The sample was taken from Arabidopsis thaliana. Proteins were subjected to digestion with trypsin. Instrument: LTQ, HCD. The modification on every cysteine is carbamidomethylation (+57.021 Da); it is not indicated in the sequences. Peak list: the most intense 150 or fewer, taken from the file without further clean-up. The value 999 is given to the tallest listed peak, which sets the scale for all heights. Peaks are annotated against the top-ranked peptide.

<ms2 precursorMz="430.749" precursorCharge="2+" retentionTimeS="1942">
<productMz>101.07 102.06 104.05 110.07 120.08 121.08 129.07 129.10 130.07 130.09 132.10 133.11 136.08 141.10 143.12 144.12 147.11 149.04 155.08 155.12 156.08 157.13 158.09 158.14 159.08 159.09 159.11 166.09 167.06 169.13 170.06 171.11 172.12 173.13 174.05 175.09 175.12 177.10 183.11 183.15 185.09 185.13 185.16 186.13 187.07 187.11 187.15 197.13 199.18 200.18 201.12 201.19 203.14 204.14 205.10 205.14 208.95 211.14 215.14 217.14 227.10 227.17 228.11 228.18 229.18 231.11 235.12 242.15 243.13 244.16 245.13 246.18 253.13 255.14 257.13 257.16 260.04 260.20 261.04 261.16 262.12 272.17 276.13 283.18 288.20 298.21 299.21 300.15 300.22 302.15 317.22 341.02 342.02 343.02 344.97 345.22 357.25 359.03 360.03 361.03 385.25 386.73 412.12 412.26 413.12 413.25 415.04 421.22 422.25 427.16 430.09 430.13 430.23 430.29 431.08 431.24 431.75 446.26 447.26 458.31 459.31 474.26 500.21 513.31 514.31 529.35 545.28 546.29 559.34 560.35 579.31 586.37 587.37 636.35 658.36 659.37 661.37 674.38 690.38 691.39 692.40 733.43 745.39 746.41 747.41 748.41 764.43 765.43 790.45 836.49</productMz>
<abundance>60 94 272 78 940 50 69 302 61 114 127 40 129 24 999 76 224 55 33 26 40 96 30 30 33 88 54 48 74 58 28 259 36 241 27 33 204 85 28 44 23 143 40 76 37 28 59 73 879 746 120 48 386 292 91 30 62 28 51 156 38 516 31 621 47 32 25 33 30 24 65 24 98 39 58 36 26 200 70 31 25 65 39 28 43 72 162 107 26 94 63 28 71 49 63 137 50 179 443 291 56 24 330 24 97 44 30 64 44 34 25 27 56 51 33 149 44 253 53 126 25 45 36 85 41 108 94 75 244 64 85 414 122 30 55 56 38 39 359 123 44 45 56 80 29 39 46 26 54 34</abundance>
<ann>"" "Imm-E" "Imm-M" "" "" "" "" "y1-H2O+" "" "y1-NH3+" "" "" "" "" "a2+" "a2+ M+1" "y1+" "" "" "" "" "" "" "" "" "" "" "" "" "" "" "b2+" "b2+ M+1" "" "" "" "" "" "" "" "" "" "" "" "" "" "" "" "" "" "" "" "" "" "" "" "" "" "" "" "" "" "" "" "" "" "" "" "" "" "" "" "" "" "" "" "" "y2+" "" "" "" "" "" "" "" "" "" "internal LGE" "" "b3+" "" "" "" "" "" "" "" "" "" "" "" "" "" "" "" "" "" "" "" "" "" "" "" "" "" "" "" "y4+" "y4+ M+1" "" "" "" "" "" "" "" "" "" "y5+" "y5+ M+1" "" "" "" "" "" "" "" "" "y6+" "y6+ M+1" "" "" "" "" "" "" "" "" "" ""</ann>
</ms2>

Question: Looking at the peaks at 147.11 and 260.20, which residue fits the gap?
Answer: Gap 113.09: leucine or isoleucine (L/I), residue mass 113.08.

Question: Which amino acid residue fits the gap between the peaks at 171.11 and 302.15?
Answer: Gap: 131.04 | Match: methionine (M) | Residue mass: 131.04

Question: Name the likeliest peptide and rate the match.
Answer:
1) GIMLGELK, 98%

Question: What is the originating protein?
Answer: Topless-related protein 3 (TPR3, Q84JM4), residues 141 to 148; the same sequence is also encoded elsewhere (other genes: 6).

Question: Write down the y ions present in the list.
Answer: y1, y2, y4, y5 and y6.